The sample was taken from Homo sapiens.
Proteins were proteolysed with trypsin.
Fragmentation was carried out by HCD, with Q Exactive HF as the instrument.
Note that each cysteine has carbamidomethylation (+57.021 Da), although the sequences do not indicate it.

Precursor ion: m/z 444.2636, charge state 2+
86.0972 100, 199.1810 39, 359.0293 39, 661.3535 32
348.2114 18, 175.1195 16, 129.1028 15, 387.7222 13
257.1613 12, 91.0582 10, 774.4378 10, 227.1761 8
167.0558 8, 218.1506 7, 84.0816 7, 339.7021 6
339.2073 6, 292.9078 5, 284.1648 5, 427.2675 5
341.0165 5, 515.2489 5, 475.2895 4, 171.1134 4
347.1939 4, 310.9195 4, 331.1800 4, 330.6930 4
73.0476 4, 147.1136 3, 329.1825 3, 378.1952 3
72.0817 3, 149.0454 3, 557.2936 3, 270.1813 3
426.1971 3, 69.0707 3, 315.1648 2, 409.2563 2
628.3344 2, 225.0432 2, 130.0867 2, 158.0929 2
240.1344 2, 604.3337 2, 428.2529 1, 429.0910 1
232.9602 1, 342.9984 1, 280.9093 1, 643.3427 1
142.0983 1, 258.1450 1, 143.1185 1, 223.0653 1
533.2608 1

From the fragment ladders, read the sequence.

The precursor ion at m/z 444.2636 carries charge 2+, so its neutral mass is 886.513 Da.

Starting from water plus a proton (19.018), the y series reads from the C-terminus:
y1 147.1136: +128.0958 = K
y2 218.1506: +71.0370 = A
y3 347.1939: +129.0433 = E
y4 475.2895: +128.0956 = K
y5 604.3337: +129.0442 = E
y6 661.3535: +57.0198 = G
y7 774.4378: +113.0843 = L/I
Gap between the last y ion and the whole peptide (MH+): 113.08 = L/I

The spectrum matches ILGEKEAK, whose calculated mass is 886.512 Da. These steps cannot tell L from I.

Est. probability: 99%
What each peak is: 84.0816: immonium K-NH3, 86.0972: immonium L/I, 129.1028: y1-H2O+, 130.0867: y1-NH3+, 143.1185: int(LG-CO), 147.1136: y1+, 171.1134: int(LG), 199.1810: a2+, 218.1506: y2+, 227.1761: b2+, 240.1344: int(EK-H2O), 258.1450: int(EK), 315.1648: int(GEK), 329.1825: y3-H2O+, 331.1800: y6++, 347.1939: y3+, 387.7222: y7++, 428.2529: int(LGEK), 475.2895: y4+, 604.3337: y5+, 643.3427: y6-H2O+, 661.3535: y6+, 774.4378: y7+